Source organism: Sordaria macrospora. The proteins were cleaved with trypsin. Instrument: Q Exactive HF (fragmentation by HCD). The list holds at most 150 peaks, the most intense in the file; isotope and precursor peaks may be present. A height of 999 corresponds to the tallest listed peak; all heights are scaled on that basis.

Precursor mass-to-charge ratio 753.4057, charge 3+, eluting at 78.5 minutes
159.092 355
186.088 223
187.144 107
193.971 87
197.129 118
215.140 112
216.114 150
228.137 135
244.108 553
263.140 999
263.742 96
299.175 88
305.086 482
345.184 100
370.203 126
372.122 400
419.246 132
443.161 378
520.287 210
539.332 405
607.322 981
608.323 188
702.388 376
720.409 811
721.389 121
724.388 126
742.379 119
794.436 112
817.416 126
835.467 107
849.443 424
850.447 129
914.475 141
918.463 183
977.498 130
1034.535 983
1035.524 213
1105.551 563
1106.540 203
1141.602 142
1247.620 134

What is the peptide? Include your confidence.
* GWGQSIIIGVAAAGQEISTRPF - 99%

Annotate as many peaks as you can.
263.14  y_2
419.25  y_3
520.29  y_4
607.32  y_5
720.41  y_6
849.44  y_7
977.50  y_8
1034.54  y_9
1105.55  y_10
1247.62  y_12
244.11  b_2
742.38  b_7
702.39  y_6-H2O
724.39  b_7-H2O
216.11  a_2
186.09  internal GQ
159.09  imm. W
608.32  y_5 iso1
850.45  y_7 iso1

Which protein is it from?
S-(hydroxymethyl)glutathione dehydrogenase (SMACR_06557, A0A8S8ZYN4), residues 290 to 311.

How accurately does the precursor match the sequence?
Error +4.3 ppm vs. calculated m/z 753.4024.